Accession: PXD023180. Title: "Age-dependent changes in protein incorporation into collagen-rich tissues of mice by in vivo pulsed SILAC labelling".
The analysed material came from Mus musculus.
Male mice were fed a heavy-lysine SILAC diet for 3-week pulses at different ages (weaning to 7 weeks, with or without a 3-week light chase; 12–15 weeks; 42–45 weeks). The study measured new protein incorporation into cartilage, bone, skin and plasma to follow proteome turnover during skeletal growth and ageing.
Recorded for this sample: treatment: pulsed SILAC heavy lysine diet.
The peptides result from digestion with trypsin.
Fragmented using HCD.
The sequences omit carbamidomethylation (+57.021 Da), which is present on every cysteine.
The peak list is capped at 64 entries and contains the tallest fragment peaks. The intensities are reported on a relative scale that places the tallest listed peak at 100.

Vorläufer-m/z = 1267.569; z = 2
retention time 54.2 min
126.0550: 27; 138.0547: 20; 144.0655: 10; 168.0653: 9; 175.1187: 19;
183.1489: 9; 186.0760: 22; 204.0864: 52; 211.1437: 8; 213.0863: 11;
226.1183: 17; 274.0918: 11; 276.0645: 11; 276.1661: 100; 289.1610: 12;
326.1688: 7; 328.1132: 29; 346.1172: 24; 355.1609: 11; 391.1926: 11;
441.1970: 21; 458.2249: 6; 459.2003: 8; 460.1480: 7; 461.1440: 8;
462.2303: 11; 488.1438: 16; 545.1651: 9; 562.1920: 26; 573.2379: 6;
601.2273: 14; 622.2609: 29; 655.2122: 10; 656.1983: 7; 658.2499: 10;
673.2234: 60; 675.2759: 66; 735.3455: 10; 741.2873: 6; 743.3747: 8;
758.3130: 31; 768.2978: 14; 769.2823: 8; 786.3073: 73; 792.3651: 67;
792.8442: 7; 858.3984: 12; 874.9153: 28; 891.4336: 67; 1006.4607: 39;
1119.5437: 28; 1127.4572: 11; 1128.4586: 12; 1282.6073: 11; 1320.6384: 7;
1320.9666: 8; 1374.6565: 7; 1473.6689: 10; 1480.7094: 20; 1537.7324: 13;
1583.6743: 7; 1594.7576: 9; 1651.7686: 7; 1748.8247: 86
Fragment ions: y1 = 175.1187, y2 = 276.1661, y3 = 391.1926, y4 = 462.2303, y5 = 622.2609, y6 = 735.3455, y7 = 792.3651, y8 = 891.4336, y9 = 1006.4607, y10 = 1119.5437, y11 = 1282.6073, y13 = 1480.7094, y14 = 1537.7324, y15 = 1594.7576, y16 = 1651.7686, y17 = 1748.8247, y17(2+) = 874.9153, b2 = 211.1437, b3 = 326.1688, b4 = 441.1970, b5 = 601.2273, b6 = 658.2499, b7 = 786.3073, b7-H2O = 768.2978, b7-NH3 = 769.2823, a2 = 183.1489, a5 = 573.2379, a7 = 758.3130, int(PD) = 213.0863, int(QP) = 226.1183, int(DC) = 276.0645, int(PDD) = 328.1132, int(CGQ) = 346.1172, int(DCGQ) = 461.1440, int(PDDC) = 488.1438, int(PDDCG) = 545.1651, int(PDDCGQ) = 673.2234
Call: LPDDCGQPGGGPTYLDVGLCADTR
Confidence: 99%
Molecular formula: C105H164N30O39S2
Monoisotopic mass: 2533.1213 Da
Intensity explained: 70%
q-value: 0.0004
Taxon: Mus musculus
Stretches of unproven order: L1-P2, P12-T13